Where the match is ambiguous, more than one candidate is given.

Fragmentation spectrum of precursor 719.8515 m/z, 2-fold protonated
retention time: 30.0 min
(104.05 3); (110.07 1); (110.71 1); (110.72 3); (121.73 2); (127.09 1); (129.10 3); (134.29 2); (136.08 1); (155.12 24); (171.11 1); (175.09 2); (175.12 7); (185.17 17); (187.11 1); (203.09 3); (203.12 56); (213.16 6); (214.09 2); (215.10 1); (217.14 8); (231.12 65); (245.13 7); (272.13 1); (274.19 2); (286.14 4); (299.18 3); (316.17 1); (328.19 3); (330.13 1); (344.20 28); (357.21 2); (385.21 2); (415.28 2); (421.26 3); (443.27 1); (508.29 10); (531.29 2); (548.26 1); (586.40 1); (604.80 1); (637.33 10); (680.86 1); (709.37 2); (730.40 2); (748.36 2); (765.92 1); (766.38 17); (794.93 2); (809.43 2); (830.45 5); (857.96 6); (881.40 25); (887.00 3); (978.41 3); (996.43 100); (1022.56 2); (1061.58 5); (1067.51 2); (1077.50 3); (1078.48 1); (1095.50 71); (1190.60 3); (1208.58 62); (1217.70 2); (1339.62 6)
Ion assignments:
- 104.05: M immonium
- 175.12: y1
- 185.17: int(LV-CO)
- 187.11: int(VD-CO)
- 203.12: a2
- 213.16: int(LV)
- 215.10: int(VD)
- 217.14: int(ML-CO)
- 231.12: b2
- 245.13: int(ML)
- 274.19: y2
- 328.19: int(LVD)
- 330.13: int(VDD)
- 344.20: b3
- 415.28: a4
- 421.26: y3
- 443.27: b4
- 508.29: y4
- 548.26: y9 2+
- 604.80: y10 2+
- 637.33: y5
- 748.36: y6-H2O
- 766.38: y6
- 881.40: y7
- 996.43: y8
- 1078.48: y9-NH3
- 1095.50: y9
- 1208.58: y10
- 1339.62: y11
Peptide matches:
* VMLVDDEESFVR: 99%
Backbone bonds with an ion: 11 of 11
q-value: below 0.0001
Protein match: Response regulator (DVU_2966, Q726Z0)
Species: Nitratidesulfovibrio vulgaris

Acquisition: The study's record names Nitratidesulfovibrio vulgaris str. Hildenborough and Methanococcus maripaludis S2. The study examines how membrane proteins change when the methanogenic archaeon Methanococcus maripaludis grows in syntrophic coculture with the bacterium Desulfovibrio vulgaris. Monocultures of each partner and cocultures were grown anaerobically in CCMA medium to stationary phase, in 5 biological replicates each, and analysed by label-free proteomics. Sample details: material: whole cells; medium: CCMA medium, anaerobic, 37 °C; time: stationary phase. Proteins were proteolysed with trypsin. MS/MS on Orbitrap Exploris 480, fragmentation by HCD.